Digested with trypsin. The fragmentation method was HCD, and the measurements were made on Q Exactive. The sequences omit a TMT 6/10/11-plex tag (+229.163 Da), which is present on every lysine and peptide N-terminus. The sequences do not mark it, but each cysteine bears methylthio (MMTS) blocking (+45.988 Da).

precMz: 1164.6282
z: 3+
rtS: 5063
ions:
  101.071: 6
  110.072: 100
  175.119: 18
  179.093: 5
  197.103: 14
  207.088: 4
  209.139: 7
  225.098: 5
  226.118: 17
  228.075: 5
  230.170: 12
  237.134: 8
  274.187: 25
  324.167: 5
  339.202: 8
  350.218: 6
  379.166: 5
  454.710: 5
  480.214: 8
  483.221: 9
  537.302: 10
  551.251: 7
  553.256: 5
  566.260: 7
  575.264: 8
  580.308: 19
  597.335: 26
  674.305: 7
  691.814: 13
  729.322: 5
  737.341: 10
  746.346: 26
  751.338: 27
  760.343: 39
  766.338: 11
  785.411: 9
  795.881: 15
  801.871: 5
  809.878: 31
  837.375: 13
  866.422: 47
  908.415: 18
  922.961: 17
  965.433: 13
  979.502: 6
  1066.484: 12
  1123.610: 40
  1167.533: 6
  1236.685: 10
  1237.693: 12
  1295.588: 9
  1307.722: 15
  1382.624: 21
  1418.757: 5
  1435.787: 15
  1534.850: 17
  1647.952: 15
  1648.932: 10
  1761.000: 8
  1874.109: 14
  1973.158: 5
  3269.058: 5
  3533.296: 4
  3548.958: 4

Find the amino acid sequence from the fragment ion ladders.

The precursor has m/z 1164.6282 and charge 3+, which gives a neutral mass of 3490.863 Da.

y ladder as read from the C-terminus, with water plus a proton (19.018) as the base:
y1 175.119: +156.101 = R
y2 274.187: +99.068 = V
y(n) 597.335: +323.148 = perhaps H + W (order unknown)
y(n) 785.411: +188.076 = perhaps G + M, or S + T (order unknown)
y(n) 1123.610: +338.199 = an unassigned stretch
y(n) 1236.685: +113.075 = L/I
y(n) 1307.722: +71.037 = A
y(n) 1435.787: +128.065 = Q
y(n) 1534.850: +99.063 = V
y(n) 1647.952: +113.102 = L/I
y(n) 1874.109: +226.157 = a mass that would fit L/I + L/I
y(n) 1973.158: +99.049 = V
Beyond the last y ion, up to the whole peptide (MH+): 1518.71 = an unassigned stretch

Stepping through the b ions from the N-terminus, beginning from a proton (1.007):
b1 379.166: +378.159 = C(+45.99) with the terminal +229.16
b2 480.214: +101.048 = T
b3 551.251: +71.037 = A
b5 766.338: +215.087 = perhaps N + T, or Q + S (order unknown)
b6 837.375: +71.037 = A
b7 908.415: +71.040 = A
b8 965.433: +57.018 = G
b9 1066.484: +101.051 = T
b10 1167.533: +101.049 = T
b11 1295.588: +128.055 = Q
b12 1382.624: +87.036 = S

The complement of y 1973.158 lies 137.10 from b 1382.624: H

Sequence with mass gaps: CTA(215.087 Da)AAGTTQSHV(226.157 Da)LVQAL(338.199 Da)(188.076 Da)(323.148 Da)VR. Mass does not tell L from I, so L stands for either.

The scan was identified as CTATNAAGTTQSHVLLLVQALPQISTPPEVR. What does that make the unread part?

TN weighs 215.091, for the gap of 215.087.
LL weighs 226.168, for the gap of 226.157.
PQI weighs 338.195, for the gap of 338.199.
ST weighs 188.080, for the gap of 188.076.
PPE weighs 323.148, for the gap of 323.148.
Whole peptide: calculated 3490.848 Da, measured 3490.863.

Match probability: 99%
Marked peaks:
175.12 y1
274.19 y2
597.34 y5
785.41 y7
1123.61 y10
1236.69 y11
1307.72 y12
1435.79 y13
1534.85 y14
1647.95 y15
1874.11 y17
1973.16 y18
379.17 b1
480.21 b2
551.25 b3
766.34 b5
837.38 b6
908.42 b7
965.43 b8
1066.48 b9
1167.53 b10
1295.59 b11
1382.62 b12
760.34 b13^2+
809.88 b14^2+
866.42 b15^2+
922.96 b16^2+
979.50 b17^2+
580.31 y5-NH3
1418.76 y13-NH3
751.34 b13-H2O^2+
197.10 internal-SH-CO
207.09 internal-SH-H2O
209.14 internal-HV-CO
225.10 internal-SH
226.12 internal-PQ
237.13 internal-HV
324.17 internal-SHV
339.20 internal-LPQ
350.22 internal-HVL
101.07 immonium Q
110.07 immonium H
230.17 whole tag
1237.69 y11 M+1